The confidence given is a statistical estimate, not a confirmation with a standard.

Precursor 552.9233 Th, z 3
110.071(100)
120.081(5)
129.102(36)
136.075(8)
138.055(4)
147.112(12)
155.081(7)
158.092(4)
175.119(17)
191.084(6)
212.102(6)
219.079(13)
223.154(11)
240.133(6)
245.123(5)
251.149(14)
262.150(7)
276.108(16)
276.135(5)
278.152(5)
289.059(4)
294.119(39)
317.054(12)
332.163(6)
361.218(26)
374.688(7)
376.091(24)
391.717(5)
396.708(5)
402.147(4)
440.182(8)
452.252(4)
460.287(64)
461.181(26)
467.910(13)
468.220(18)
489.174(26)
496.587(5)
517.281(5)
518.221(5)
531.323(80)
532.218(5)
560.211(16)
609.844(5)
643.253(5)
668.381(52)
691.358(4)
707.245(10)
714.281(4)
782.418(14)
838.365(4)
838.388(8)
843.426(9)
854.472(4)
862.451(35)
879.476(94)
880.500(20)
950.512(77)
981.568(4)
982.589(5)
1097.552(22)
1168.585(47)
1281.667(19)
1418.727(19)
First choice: SC[+47.9847]HLAM[+15.9949]APNHAVVSR [fairly high]
Mods: trioxidation on C2 and oxidation on M6; Molecular formula: C66H109N23O23S2; Calculated monoisotopic mass: 1655.7508 Da; Explained intensity: 74%; Organism: Homo sapiens; Observed mass: 1655.748 Da
Fragment ions:
110.07: imm H
158.09: y1-NH3
175.12: y1
191.08: internal-AM[+15.9949]-CO
212.10: internal-PN
219.08: internal-AM[+15.9949]
223.15: internal-HL-CO
245.12: y2-NH3
251.15: internal-HL
262.15: y2
289.06: internal-C[+47.9847]H
332.16: internal-LAM[+15.9949]
361.22: y3
376.09: b3
391.72: y7++
460.29: y4
461.18: a4
489.17: b4
531.32: y5
532.22: a5
560.21: b5
668.38: y6
707.25: b6
714.28: b7-CH4SO
782.42: y7
862.45: y8-NH3
879.48: y8
950.51: y9
1097.55: y10
1168.59: y11
1281.67: y12
1418.73: y13

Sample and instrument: The specimen is from Homo sapiens. Sample details: strain: peripheral blood mononuclear cells; material: whole cell lysate; extract: affinity pull-down on immobilised UNC0965 (biotinylated UNC0638). The peptides come from proteins digested with trypsin. The peptides were measured on Q Exactive. These are deconvoluted peaks, so an ion of higher charge, the precursor included, can appear at its 1+ m/z.